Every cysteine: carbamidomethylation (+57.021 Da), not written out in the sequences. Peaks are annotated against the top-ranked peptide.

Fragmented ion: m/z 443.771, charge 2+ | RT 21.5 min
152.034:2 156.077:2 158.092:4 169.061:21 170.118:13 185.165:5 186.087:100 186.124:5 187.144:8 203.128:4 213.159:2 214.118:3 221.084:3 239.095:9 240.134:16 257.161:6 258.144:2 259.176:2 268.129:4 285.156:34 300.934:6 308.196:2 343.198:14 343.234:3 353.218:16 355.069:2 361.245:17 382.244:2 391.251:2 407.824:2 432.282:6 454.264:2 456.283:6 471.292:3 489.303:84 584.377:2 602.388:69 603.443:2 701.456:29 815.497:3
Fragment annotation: b2 = 186.087 | y4 = 489.303 | y5 = 602.388 | b3 = 285.156 | y6 = 701.456 | b2-NH3 = 169.061 | y2 = 361.245 | internal GAK[hydroxyisobutyryl] = 343.198 | y3 = 432.282 | a3 = 257.161 | internal LGAK[hydroxyisobutyryl] = 456.283 | internal NV-CO = 186.124 | internal VL-CO = 185.165 | b3-NH3 = 268.129 | a2 = 158.092 | y7 = 815.497 | y2-H2O = 343.234 | internal NV = 214.118 | y4-H2O = 471.292 | internal VL = 213.159
Possible sequences:
1. ANVLGAK[hydroxyisobutyryl]K, probability 0.85
Theoretical neutral mass: 885.5284 Da; Share of listed intensity explained: 81%; Bond coverage: 6 of 7; Observed mass: 885.527 Da; Order not fixed by the main ion series: K7-K8

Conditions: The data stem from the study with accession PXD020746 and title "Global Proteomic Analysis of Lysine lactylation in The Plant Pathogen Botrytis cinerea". Experimental condition: organism: Botrytis cinerea; strain: B05.10; material: mycelium; genotype: wild type; medium: YEPD; extract: anti-lactyllysine enriched tryptic peptides. The protease used was trypsin. Note that the data were acquired on Q Exactive HF with HCD fragmentation.